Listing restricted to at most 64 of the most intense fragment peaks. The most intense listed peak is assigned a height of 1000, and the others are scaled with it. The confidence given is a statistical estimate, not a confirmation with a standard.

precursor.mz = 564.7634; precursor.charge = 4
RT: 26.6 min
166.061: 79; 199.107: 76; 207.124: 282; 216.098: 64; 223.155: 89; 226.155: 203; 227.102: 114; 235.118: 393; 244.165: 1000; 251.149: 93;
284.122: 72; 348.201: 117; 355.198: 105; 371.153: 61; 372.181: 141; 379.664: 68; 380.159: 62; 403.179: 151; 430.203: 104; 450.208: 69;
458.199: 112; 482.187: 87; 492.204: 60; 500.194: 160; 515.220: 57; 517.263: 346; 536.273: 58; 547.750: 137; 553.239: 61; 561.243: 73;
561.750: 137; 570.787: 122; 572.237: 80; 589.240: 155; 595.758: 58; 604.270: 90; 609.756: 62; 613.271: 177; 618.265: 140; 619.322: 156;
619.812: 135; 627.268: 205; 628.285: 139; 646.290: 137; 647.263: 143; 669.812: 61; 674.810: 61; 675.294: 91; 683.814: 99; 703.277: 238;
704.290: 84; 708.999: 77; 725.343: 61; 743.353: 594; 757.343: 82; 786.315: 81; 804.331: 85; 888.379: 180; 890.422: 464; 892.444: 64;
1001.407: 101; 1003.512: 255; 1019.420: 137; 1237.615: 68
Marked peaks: {"int(PE-CO)": 199.11, "int(PH-CO)": 207.12, "int(TN)": 216.10, "int(HI-CO)": 223.16, "y2-H2O": 226.16, "int(PE)": 227.10, "int(PH)": 235.12, "y2": 244.17, "int(HI)": 251.15, "int(PEG)": 284.12, "int(PHI)": 348.20, "y3-H2O": 355.20, "int(PEGS)": 371.15, "y7 2+": 372.18, "b3": 403.18, "int(TNPH)": 450.21, "int(DRGE)": 458.20, "int(PEGSE)": 500.19, "y5": 517.26, "a5": 561.24, "y10 2+": 570.79, "b5": 589.24, "b12-H2O 2+": 618.27, "y11 2+": 619.32, "b12 2+": 627.27, "y6-H2O": 628.29, "b13-H2O 2+": 674.81, "b13-NH3 2+": 675.29, "b13 2+": 683.81, "b7": 703.28, "y20 3+": 709.00, "y7-H2O": 725.34, "y7": 743.35, "b14 2+": 757.34, "b8-H2O": 786.32, "b8": 804.33, "y8": 890.42, "b10-H2O": 1001.41, "y9": 1003.51, "b10": 1019.42, "y11": 1237.62}
Sequence: MDRGEGGTTNPHIFPEGSEPK
Confidence: confident, 99%
Chemical formula: C95H146N28O34S
Share of listed intensity explained: 77%
Taxon: Homo sapiens
Measured neutral mass: 2255.024 Da
Residues whose order the peaks leave open: D2-R3, G4-E5, T9-N10, P15-E16, G17-E19, P20-K21

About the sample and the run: Sample: Homo sapiens. Sample conditions: clinical group: rheumatoid arthritis; material: CD14+ monocytes; treatment: tocilizumab; time: 4 months; method: LC-MS/MS Q Exactive. Spectra were acquired by HCD fragmentation.